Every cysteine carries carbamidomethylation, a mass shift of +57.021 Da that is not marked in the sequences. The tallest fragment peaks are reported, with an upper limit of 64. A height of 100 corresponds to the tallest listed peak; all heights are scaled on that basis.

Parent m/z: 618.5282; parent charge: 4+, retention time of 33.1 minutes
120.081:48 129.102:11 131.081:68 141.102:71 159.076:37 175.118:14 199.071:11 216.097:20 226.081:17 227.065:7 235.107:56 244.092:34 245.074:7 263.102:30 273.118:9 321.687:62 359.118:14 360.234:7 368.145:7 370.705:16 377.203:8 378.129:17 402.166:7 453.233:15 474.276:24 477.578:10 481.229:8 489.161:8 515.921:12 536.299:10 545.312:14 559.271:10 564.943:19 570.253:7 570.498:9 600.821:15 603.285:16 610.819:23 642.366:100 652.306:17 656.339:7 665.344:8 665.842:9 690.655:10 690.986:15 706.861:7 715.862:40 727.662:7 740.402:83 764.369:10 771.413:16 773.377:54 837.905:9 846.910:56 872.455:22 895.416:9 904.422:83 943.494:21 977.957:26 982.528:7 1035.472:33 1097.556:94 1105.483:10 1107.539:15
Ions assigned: 175.118 -> y1 +R; 360.234 -> y3 +GK; 474.276 -> y4 +N; 545.312 -> y5 +A; 642.366 -> y6 +P; 321.687 -> y6(2+); 771.413 -> y7 +E; 872.455 -> y8 +T; 943.494 -> y9 +A; 536.299 -> y10(2+) +K; 600.821 -> y11(2+) +E; 665.344 -> y12(2+) +E; 715.862 -> y13(2+) +T; 477.578 -> y13(3+); 773.377 -> y14(2+) +D; 515.921 -> y14(3+); 846.910 -> y15(2+) +F; 564.943 -> y15(3+); 904.422 -> y16(2+) +D; 603.285 -> y16(3+); 977.957 -> y17(2+) +F; 652.306 -> y17(3+); 1035.472 -> y18(2+) +D; 690.655 -> y18(3+); 159.076 -> b2 +SA; 273.118 -> b3 +N; 377.203 -> y7-18(2+); 656.339 -> y12-18(2+); 706.861 -> y13-18(2+); 764.369 -> y14-18(2+); 837.905 -> y15-18(2+); 895.416 -> y16-18(2+); 131.081 -> a2; 216.097 -> internal NE-28; 226.081 -> internal NE-18; 227.065 -> internal ED-18; 235.107 -> internal DF-28; 244.092 -> internal NE; 245.074 -> internal ED; 263.102 -> internal DF; 359.118 -> internal NED; 378.129 -> internal DFD; 120.081 -> Imm-F; 665.842 -> y12(2+) 13C; 690.986 -> y18(3+) 13C
Rank 1: SANEDFDFDTEEKATEPANGKR (confidence 99%)
Modifications: none
Molecular formula: C103H155N29O42
Calculated mass: 2470.0884 Da
Error: -1.9 ppm
Share of listed intensity explained: 73%
Bond coverage: 19 of 21
Protein: Putative ankyrin repeat domain-containing protein 26-like protein (ANKRD26P1, Q6NSI1)
Observed mass: 2470.084 Da

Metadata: The origin of the sample is Homo sapiens. Fragmentation mode: HCD.